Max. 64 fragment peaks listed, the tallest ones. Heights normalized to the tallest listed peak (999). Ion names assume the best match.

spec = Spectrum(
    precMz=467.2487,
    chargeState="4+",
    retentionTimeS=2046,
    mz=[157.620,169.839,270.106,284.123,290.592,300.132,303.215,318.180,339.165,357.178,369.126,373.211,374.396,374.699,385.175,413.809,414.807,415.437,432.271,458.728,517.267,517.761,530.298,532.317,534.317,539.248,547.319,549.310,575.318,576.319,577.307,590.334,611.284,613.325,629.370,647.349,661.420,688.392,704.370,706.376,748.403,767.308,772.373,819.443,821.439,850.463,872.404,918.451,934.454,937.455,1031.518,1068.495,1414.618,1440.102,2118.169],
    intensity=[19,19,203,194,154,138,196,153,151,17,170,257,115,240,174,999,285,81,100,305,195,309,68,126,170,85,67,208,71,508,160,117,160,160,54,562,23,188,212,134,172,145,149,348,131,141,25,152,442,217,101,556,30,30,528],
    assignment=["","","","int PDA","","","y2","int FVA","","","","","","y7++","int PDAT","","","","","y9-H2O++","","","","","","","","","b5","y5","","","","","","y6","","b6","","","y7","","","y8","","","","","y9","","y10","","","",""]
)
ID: KEFVALFPDATATGDKR - 99%
Molecular formula: C84H132N22O26
Monoisotopic mass: 1864.9683 Da
Precursor error: -1.4 ppm
Bonds covered: 9 of 16
Protein match: RagB/SusD domain protein (Fjoh_1406, A5FK32)
Taxon: Flavobacterium johnsoniae

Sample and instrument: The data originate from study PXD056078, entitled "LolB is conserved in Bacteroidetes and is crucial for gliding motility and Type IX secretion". Derived from Flavobacterium johnsoniae. The proteins underwent trypsin digestion. Data were collected on timsTOF Pro.